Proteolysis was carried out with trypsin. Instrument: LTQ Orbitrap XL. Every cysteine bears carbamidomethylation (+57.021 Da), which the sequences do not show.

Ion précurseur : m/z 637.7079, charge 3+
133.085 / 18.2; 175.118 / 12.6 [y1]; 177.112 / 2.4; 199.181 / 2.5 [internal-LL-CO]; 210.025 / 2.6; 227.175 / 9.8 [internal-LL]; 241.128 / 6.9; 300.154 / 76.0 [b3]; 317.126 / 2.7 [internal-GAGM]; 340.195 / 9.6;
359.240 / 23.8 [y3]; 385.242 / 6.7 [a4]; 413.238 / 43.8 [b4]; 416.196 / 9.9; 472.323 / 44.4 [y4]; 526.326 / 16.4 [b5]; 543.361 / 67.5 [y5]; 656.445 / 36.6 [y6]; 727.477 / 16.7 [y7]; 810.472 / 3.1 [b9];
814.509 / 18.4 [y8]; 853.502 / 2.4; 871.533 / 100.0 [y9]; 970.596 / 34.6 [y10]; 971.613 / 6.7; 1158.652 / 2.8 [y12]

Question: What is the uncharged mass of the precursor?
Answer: 1910.102 Da, found by subtracting 1.00728 from the m/z and multiplying the difference by 3.

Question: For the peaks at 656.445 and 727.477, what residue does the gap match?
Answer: The gap is 71.032, which matches alanine (A), residue mass 71.037.

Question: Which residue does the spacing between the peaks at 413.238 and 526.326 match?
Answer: The match is leucine or isoleucine (L/I): gap 113.088, residue mass 113.084.

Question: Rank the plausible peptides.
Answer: ADLLIVGAGMVGSALALALR
Certainty: 99%
Runners-up: none in contention

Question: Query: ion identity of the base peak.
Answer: The peak at m/z 871.533 is assigned to y9, which represents the last 9 residues (GSALALALR), charge 1+.